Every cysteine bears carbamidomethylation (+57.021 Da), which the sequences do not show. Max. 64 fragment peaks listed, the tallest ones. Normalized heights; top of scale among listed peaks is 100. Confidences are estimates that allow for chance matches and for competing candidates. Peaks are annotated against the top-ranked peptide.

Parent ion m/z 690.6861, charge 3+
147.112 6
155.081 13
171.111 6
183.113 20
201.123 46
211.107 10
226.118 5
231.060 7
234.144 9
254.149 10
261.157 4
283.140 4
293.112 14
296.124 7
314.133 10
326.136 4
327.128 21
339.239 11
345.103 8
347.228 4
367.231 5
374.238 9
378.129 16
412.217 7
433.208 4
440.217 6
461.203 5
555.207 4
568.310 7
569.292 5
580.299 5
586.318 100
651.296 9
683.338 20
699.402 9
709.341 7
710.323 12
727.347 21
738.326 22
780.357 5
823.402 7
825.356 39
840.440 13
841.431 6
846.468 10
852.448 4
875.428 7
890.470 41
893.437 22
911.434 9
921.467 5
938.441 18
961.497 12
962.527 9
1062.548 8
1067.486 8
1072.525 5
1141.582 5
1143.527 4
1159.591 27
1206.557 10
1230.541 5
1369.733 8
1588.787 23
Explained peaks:
147.112: y1
201.123: a2
211.107: b2-H2O
261.157: int(FI)
296.124: int(PTD-H2O)
314.133: int(PTD)
326.136: b3-H2O
327.128: int(PDN)
339.239: int(KPI)
345.103: int(DGGD)
374.238: y3
461.203: int(PTDF)
555.207: b6-H2O
568.310: y5-H2O
569.292: y5-NH3
580.299: y10²⁺
586.318: y5
699.402: y6
780.357: b8-H2O
846.468: y7
893.437: b9-H2O
911.434: b9
921.467: y17²⁺
961.497: y8
1062.548: y9
1141.582: y10-H2O
1159.591: y10
1206.557: b12-H2O
1369.733: y12
Match: EVDGGDKPIPTDFIPDNIK
How sure: 99%
Modifications: none; Elemental formula: C92H144N22O32; Monoisotopic mass: 2069.0317 Da; Precursor mass error: +2.3 ppm; Bonds covered: 10 of 18; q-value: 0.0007; Precursor neutral mass: 2069.036 Da; Order taken from the database: E1-V2, D3-K7, P8-I9, P15-D16, N17-I18

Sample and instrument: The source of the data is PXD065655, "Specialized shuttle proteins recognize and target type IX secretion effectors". Organism: Flavobacterium johnsoniae. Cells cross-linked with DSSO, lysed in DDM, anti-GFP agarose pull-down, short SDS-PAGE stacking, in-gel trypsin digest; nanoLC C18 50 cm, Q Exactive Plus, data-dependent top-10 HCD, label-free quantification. Experimental condition: strain: CJ1827 (streptomycin-resistant derivative of ATCC 17061); material: cell lysate; medium: Casitone Yeast Extract (CYE); extract: anti-GFP co-immunoprecipitation after DSSO cross-linking. Proteins were proteolysed with trypsin. Data were collected on Q Exactive Plus. Multiply charged fragments may be listed at their singly charged m/z, since the data were charge-deconvoluted.